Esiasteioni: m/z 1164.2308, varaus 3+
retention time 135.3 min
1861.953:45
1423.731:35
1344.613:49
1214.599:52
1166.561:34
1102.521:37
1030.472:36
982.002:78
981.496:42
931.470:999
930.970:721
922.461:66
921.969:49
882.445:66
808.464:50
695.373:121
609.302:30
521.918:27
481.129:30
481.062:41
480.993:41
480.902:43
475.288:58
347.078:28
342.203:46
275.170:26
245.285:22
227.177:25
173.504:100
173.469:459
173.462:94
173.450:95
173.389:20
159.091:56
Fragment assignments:
| m/z | ion |
|---|---|
| 275.17 | y2 |
| 475.29 | y4 |
| 695.37 | y6 |
| 808.46 | y7 |
| 1423.73 | y13 |
| 882.45 | y16++ |
| 930.97 | y17++ |
| 981.50 | y18++ |
| 227.18 | b2 |
| 342.20 | b3 |
| 1030.47 | b9 |
| 1214.60 | b11 |
| 921.97 | y17-H2O++ |
| 922.46 | y17-NH3++ |
| 159.09 | immonium W |
| 931.47 | y17++ isotope |
| 982.00 | y18++ isotope |
ID: LLDVWGC[Carboxymethyl]NAALEWTPPQDTGNTELLGYTVQK
Probability correct: 90%
Competing matches: none close
Elemental formula: C156H236N38O51S
Calculated mass: 3489.6762 Da
Precursor mass error: -1.6 ppm
Bond coverage: 12 of 30
Measured neutral mass: 3489.671 Da
Residues whose order the peaks leave open: V4-A9, A10-L11, E12-W13, P16-D18, T19-L24, G26-Y27, T28-V29, Q30-K31

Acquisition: Organism(s): Sus scrofa. The peptides result from digestion with trypsin. The spectra were recorded on Orbitrap Fusion.